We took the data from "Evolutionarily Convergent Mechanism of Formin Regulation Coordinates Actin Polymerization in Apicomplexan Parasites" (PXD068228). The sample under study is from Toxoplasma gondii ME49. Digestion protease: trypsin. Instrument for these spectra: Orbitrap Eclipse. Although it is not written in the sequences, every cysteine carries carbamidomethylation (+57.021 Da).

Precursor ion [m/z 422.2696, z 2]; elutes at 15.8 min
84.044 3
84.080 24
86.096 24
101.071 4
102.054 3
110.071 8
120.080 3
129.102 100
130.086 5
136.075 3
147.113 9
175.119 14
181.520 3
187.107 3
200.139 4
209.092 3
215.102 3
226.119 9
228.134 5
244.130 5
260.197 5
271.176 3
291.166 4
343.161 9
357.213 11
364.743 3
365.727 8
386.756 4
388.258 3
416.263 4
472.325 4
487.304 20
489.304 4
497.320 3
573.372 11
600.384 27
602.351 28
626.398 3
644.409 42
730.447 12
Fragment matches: {"84.044": "Q-NH3 immonium", "84.080": "K-NH3 immonium", "86.096": "L/I immonium", "101.071": "Q immonium", "129.102": "y1-H2O", "130.086": "y1-NH3", "147.113": "y1", "260.197": "y2", "343.161": "internal DVQ", "357.213": "b3", "365.727": "y6^2", "388.258": "y3", "602.351": "y5", "730.447": "y6"}
Top hit: LKDVQLK [99%]
Modifications: none
Molecular formula: C38H70N10O11
Calculated monoisotopic mass: 842.5226 Da
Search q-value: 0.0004
From protein: Kelch repeat-containing protein (TGME49_321420, S8FEK9)
Species: Toxoplasma gondii
Neutral mass: 842.525 Da